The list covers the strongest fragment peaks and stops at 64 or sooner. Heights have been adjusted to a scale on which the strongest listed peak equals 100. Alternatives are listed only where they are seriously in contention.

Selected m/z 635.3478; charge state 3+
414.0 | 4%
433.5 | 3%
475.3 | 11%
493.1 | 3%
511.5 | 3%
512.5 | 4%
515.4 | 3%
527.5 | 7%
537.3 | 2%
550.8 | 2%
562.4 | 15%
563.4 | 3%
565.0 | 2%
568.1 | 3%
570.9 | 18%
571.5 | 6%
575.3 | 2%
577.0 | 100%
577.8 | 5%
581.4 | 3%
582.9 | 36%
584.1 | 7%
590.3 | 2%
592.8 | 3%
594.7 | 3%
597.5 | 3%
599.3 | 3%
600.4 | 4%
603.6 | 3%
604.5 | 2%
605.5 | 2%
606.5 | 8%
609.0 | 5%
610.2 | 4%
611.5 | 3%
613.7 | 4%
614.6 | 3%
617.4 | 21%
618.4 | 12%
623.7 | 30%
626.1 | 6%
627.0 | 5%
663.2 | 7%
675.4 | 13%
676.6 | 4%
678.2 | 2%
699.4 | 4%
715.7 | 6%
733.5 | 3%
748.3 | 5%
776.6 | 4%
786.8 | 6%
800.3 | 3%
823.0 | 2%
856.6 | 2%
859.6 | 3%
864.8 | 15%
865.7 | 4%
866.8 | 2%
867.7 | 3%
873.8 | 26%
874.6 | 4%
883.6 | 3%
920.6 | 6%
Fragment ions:
y18++: 873.8
y5: 562.4
y18-H2O++: 864.8
y6: 675.4
y4: 475.3
y9: 920.6
b8: 699.4
y6 13C: 676.6
y5 13C: 563.4
b10: 883.6
b6: 515.4
Candidate sequences:
  ASPSATLAALTGSTISNTLK: high, 99%
Molecular formula: C81H142N22O30 | Bonds covered: 8 of 19 | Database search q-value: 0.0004 | Organism: Mus musculus

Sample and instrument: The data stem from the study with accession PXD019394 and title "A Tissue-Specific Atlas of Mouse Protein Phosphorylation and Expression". The sample was sourced from Mus musculus. Experimental condition: run type: fraction series; material: brain; extract: whole proteome, in-gel tryptic digest; fraction: 1. Cleaved with trypsin. MS/MS on LTQ Orbitrap, fragmentation by CID. The fragment scans are low resolution (about ±0.5 m/z).